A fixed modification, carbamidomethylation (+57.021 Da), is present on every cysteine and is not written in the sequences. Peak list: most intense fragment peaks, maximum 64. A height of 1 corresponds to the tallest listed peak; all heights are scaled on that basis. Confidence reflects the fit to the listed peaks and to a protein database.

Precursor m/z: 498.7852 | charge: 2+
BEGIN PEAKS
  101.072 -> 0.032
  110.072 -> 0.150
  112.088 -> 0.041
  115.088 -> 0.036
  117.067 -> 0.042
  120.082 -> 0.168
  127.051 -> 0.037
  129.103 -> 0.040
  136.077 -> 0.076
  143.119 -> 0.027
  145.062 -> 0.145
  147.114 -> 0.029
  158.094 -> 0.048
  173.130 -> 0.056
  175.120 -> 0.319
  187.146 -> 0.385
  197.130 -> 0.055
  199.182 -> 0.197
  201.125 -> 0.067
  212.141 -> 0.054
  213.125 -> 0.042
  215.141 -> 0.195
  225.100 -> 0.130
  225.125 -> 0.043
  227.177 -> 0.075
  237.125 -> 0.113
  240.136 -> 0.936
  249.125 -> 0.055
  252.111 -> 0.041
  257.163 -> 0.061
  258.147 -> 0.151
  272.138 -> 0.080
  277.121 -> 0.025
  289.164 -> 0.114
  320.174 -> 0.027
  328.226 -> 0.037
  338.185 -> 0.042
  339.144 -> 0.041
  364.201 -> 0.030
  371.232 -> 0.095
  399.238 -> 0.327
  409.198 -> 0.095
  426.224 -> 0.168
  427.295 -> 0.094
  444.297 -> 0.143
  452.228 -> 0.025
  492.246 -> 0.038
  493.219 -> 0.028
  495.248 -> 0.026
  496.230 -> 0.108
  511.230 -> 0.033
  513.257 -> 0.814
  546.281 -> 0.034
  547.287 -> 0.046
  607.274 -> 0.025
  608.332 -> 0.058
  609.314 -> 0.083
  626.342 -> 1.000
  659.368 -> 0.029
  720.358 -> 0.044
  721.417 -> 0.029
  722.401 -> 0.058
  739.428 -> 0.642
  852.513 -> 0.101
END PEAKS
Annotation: 175.120 [y_1] | 289.164 [y_2] | 426.224 [y_3] | 513.257 [y_4] | 626.342 [y_5] | 739.428 [y_6] | 852.513 [y_7] | 145.062 [b_1] | 258.147 [b_2] | 371.232 [b_3] | 158.094 [y_1-NH3] | 272.138 [y_2-NH3] | 409.198 [y_3-NH3] | 495.248 [y_4-H2O] | 496.230 [y_4-NH3] | 608.332 [y_5-H2O] | 609.314 [y_5-NH3] | 721.417 [y_6-H2O] | 722.401 [y_6-NH3] | 240.136 [b_2-H2O] | 117.067 [a_1] | 173.130 [internal LS-CO] | 199.182 [internal LL-CO] | 201.125 [internal LS] | 225.100 [internal SH] | 227.177 [internal LL] | 252.111 [internal HN] | 320.174 [internal LSH-H2O] | 338.185 [internal LSH] | 339.144 [internal SHN] | 427.295 [internal LLLS] | 452.228 [internal LSHN] | 110.072 [H immonium] | 112.088 [R-NH3 immonium]
Call: [Carbamyl]-TLLLSHNR (firm, 99%)
Precursor mass error: +4.6 ppm
Matched intensity: 73%
Bonds covered: 7 of 7
Taxon: Homo sapiens
Stretches of unproven order: none

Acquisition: Sample species: Homo sapiens. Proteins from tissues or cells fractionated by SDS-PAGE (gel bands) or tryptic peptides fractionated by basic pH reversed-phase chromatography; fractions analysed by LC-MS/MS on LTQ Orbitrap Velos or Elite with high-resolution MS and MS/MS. Sample details: clinical group: histologically normal; time: adult; material: monocytes; extract: basic reversed-phase peptide fractionation; method: basic reversed-phase fractionation, LTQ Orbitrap Velos; fraction: 24. Proteins were cut into peptides with trypsin. Spectra were acquired by HCD fragmentation.